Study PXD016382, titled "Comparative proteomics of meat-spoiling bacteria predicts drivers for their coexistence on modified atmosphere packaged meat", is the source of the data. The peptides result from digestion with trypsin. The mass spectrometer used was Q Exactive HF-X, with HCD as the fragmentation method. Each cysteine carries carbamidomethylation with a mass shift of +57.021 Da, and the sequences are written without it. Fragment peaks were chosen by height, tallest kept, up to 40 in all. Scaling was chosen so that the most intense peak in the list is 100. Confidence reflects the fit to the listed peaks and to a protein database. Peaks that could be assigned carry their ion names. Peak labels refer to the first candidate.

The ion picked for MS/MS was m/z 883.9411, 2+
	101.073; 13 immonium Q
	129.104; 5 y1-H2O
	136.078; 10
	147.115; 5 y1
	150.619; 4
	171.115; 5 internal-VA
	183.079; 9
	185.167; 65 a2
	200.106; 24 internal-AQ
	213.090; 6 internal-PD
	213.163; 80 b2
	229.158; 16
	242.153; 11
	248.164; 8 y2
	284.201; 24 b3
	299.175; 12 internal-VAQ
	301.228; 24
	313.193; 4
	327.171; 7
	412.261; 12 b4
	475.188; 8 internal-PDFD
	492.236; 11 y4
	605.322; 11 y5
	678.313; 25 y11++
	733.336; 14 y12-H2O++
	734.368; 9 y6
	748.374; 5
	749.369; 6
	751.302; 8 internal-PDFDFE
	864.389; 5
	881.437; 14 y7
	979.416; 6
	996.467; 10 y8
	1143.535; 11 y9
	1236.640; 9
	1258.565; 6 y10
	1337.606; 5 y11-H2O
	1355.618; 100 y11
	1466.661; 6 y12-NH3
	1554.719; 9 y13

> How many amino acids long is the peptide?
It contains 15 residues.

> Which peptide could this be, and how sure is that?
IVAQPDFDFEIDETK
Estimated confidence: almost certain, 99%

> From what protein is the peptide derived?
6-phospho-beta-glucosidase (RAK27_02795, A0AAW9JQ21, Carnobacterium maltaromaticum), residues 49 to 63.

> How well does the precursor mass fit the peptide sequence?
Error in ppm: +15.0 (calculated m/z 883.9278).